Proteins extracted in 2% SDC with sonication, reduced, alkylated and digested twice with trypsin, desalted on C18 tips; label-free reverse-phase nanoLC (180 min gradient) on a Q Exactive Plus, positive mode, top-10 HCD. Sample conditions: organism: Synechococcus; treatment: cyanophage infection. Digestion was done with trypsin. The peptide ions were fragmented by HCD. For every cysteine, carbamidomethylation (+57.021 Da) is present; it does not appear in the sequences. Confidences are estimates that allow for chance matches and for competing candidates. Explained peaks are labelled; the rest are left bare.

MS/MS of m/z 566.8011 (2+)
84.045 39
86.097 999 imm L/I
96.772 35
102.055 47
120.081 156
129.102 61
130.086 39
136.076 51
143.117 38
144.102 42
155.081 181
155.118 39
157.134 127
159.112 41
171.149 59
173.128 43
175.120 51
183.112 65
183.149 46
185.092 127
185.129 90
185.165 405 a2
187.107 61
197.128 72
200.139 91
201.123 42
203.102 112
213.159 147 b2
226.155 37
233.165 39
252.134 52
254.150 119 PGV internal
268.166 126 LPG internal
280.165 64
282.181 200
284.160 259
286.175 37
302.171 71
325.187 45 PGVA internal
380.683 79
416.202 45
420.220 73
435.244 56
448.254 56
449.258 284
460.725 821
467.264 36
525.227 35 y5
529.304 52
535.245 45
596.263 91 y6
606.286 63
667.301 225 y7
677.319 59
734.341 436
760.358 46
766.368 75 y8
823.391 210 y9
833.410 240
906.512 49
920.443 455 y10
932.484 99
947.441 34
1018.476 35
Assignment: VLPGVAALNDAA + a sodium ion in place of a proton (+21.982 Da) (site open)
Est. probability: 90%